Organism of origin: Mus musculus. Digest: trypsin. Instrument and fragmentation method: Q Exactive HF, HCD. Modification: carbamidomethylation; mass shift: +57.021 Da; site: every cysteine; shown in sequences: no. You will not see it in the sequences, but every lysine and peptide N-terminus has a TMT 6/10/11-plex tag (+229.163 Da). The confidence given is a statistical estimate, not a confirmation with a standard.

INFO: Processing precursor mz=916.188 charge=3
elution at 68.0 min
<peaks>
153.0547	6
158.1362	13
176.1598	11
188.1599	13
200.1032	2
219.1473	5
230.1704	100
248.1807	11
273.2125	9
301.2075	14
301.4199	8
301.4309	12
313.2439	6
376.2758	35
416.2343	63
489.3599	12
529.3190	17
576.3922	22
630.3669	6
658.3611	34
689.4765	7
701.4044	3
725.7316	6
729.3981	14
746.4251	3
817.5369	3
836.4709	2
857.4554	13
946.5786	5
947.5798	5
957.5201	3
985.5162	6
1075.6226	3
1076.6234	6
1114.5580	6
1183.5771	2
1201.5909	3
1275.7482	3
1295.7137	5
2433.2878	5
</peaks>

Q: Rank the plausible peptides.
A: ADLEAQQESLKEEQLSLK [99%]

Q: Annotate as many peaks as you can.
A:
200.1032 int(AQ)
230.1704 whole tag
273.2125 a1+
301.2075 b1+
376.2758 y1+
416.2343 b2+
489.3599 y2+
529.3190 b3+
576.3922 y3+
630.3669 a4+
658.3611 b4+
689.4765 y4+
701.4044 a5+
729.3981 b5+
817.5369 y5+
836.4709 b11++
857.4554 b6+
946.5786 y6+
947.5798 y6+ 13C
957.5201 a7+
985.5162 b7+
1075.6226 y7+
1114.5580 b8+
1183.5771 b9-H2O+
1201.5909 b9+

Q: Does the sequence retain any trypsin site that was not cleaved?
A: 1 left uncut: after K11.

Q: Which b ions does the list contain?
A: b1, b2, b3, b4, b5, b6, b7, b8, b9 and b11.

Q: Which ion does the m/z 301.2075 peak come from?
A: m/z 301.2075 is assigned as b1+, that is, the first residue (A), charge 1+.

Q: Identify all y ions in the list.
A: y1, y2, y3, y4, y5, y6 and y7.